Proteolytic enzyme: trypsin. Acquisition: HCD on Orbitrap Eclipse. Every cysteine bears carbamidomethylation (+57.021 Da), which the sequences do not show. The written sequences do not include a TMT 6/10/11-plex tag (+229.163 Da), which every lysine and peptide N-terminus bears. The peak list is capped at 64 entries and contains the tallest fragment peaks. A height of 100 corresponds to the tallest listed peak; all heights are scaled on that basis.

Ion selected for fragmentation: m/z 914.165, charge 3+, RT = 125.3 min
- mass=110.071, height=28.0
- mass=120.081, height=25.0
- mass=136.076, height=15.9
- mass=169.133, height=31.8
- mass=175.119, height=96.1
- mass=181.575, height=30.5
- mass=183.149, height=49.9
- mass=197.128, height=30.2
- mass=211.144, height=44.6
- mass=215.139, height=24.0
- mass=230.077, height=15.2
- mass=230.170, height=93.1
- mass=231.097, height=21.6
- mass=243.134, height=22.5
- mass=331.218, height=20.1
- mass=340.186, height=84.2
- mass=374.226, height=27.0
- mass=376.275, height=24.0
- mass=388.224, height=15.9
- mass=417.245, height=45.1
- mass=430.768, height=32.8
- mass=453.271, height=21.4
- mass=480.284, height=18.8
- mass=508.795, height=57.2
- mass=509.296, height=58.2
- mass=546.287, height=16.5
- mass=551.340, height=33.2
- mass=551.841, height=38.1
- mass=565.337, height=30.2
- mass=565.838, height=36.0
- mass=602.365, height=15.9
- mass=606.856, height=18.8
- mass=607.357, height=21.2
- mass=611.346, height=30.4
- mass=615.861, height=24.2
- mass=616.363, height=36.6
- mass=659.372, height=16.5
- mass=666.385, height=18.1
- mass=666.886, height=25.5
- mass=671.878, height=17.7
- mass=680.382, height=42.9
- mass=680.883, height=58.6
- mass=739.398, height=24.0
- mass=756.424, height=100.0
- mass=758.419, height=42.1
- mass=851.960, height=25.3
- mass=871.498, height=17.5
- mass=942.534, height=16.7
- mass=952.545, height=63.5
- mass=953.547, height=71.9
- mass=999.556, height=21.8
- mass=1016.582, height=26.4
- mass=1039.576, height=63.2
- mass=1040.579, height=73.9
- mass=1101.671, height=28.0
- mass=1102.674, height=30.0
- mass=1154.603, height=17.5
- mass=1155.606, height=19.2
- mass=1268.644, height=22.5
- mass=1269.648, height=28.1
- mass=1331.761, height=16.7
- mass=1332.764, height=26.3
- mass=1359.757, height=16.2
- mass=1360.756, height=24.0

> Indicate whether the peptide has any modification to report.
No modification to report.

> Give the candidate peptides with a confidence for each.
1. NRQFIAGLTELNDSPVPLELER [99%]

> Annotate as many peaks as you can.
175.119 y1 +R, 417.245 y3 +LE, 546.287 y4 +E, 659.372 y5 +L, 756.424 y6 +P, 952.545 y8 +PV, 1039.576 y9 +S, 1154.603 y10 +D, 1268.644 y11 +N, 388.224 b4^2, 480.284 b6^2 +IA, 1016.582 b7 +G, 508.795 b7^2, 565.337 b8^2 +L, 615.861 b9^2 +T, 1359.757 b10 +E, 680.382 b10^2, 739.398 y6-17, 611.346 b3-17, 758.419 b4-17, 871.498 b5-17, 942.534 b6-17, 999.556 b7-17, 606.856 b9-18^2, 1331.761 a10, 169.133 internal PV-28, 183.149 internal PL-28, 197.128 internal PV, 211.144 internal PL, 215.139 internal LT, 230.077 internal ND, 231.097 internal TE, 243.134 internal EL, 340.186 internal PLE, 453.271 internal PLEL, 120.081 imm F, 230.170 whole tag, 509.296 b7^2+i, 565.838 b8^2+i, 607.357 b9-18^2+i, 616.363 b9^2+i, 680.883 b10^2+i, 953.547 y8+i, 1040.579 y9+i, 1155.606 y10+i, 1269.648 y11+i, 1332.764 a10+i, 1360.756 b10+i